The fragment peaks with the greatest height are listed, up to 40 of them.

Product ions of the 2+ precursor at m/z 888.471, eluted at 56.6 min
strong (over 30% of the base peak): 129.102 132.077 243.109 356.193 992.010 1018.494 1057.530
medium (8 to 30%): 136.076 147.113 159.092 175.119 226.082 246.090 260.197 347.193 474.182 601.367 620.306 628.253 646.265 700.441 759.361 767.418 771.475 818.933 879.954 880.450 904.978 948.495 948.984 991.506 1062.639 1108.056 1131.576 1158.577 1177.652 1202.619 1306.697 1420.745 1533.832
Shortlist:
1) NQLNEDYKAVNNLLK	very strong
Explained intensity: 50%
Source protein: Ubiquitin carboxyl-terminal hydrolase 48 (Usp48, Q3V0C5)
Organism: Mus musculus
Measured neutral mass: 1774.927 Da
Assignments:
243.11,b2
129.10,y1-H2O
356.19,b3
226.08,b2-NH3
147.11,y1
1420.75,y12
771.48,y7
260.20,y2
136.08,immonium Y
880.45,p-NH3++ iso1
601.37,y5
879.95,p-NH3++
767.42,y13++
1062.64,y9
1177.65,y10
700.44,y6
1533.83,y13
1306.70,y11

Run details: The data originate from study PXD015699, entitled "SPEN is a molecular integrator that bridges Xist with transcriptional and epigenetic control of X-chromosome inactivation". Sample origin: Mus musculus. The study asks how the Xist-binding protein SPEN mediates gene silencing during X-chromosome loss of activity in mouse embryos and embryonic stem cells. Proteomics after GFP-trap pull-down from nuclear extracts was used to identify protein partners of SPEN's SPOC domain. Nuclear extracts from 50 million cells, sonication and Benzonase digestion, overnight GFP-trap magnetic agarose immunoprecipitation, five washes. Experimental condition: material: nuclear extract; extract: GFP-trap immunoprecipitate. Enzyme: trypsin. Instrument: Q Exactive HF-X, HCD.